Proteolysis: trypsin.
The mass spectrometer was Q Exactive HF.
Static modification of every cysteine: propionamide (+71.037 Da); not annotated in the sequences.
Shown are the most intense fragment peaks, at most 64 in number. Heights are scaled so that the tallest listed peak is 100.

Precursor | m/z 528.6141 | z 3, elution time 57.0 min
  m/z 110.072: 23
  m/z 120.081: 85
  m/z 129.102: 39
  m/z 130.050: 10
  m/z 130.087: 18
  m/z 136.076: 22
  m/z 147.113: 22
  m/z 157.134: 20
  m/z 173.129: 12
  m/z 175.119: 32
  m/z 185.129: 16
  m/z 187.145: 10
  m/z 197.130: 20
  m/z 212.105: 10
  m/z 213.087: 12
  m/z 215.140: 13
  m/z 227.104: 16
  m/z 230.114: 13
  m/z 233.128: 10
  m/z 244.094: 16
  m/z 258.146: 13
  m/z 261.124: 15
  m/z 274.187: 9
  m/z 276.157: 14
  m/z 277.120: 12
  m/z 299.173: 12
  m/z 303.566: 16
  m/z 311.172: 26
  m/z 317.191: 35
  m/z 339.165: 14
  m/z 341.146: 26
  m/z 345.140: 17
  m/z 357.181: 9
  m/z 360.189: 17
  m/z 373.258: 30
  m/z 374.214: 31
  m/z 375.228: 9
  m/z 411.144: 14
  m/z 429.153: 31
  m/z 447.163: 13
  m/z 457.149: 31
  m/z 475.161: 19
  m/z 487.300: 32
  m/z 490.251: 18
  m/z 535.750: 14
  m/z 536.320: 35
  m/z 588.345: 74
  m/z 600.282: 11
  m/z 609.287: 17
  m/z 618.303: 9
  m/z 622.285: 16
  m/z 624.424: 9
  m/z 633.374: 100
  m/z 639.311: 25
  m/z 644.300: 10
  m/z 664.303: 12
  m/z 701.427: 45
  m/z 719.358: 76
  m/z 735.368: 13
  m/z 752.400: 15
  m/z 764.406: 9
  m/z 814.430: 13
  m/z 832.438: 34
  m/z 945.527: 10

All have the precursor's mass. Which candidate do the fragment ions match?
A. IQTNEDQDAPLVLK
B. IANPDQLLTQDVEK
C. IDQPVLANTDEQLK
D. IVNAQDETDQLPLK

(B)
b and y ions that find a matching peak: 1 for A, 13 for B, 2 for C and 1 for D.

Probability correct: 99%
Marked peaks: y(1) = 147.113 | y(2) = 276.157 | y(3) = 375.228 | y(4) = 490.251 | y(5) = 618.303 | y(6) = 719.358 | y(6)(2+) = 360.189 | y(7) = 832.438 | y(8) = 945.527 | b(2) = 185.129 | b(3) = 299.173 | b(6) = 639.311 | b(7) = 752.400 | y(1)-H2O = 129.102 | y(1)-NH3 = 130.087 | y(2)-H2O = 258.146 | y(7)-H2O = 814.430 | b(6)-NH3 = 622.285 | b(7)-NH3 = 735.368 | a(2) = 157.134 | internal PDQ = 341.146 | internal TQD = 345.140 | internal DQL = 357.181
Looks chimeric with: EKDRDPEAQFEMPYVVR, charge 4, m/z 528.01; its peaks: y(1) = 175.119 | y(2) = 274.187 | y(3) = 373.258 | y(4) = 536.320 | y(5) = 633.374 | b(5) = 644.300